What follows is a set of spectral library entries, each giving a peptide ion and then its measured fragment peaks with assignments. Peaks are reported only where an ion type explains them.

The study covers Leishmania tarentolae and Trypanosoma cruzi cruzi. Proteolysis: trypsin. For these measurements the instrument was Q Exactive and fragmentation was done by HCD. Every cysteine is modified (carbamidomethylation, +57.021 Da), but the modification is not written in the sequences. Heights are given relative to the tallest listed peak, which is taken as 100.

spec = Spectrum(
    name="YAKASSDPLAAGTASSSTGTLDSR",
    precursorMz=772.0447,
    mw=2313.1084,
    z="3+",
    mz=[1010.468, 262.150, 648.330, 836.408, 749.375, 1081.520, 183.150, 723.327, 923.446, 933.470, 377.179, 175.119, 1221.554, 1004.507, 1239.573, 1075.527, 211.143],
    rel=[100, 77, 43, 38, 37, 32, 26, 24, 24, 22, 20, 18, 17, 17, 15, 14, 12],
    ann=["y10", "y2", "y6", "y8", "y7", "y11", "internal-PL-CO", "b7", "y9", "b9", "y3", "y1", "y13-H2O", "b10", "y13", "b11", "internal-PL"]
)
Chance of being right: 0.99

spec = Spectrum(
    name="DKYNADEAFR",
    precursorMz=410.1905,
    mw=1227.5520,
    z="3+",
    mz=[175.119, 120.081, 322.188, 136.076, 393.224, 522.268, 102.055, 88.040, 158.093, 637.296, 305.160, 521.234, 226.118, 112.088, 504.261],
    rel=[100, 55, 48, 45, 44, 41, 41, 37, 21, 19, 16, 15, 14, 13, 11],
    ann=["y1", "imm F", "y2", "imm Y", "y3", "y4", "imm E", "a1", "y1-NH3", "y5", "y2-NH3", "b4", "b2-H2O", "imm R-NH3", "y4-H2O"]
)
Chance of being right: 0.98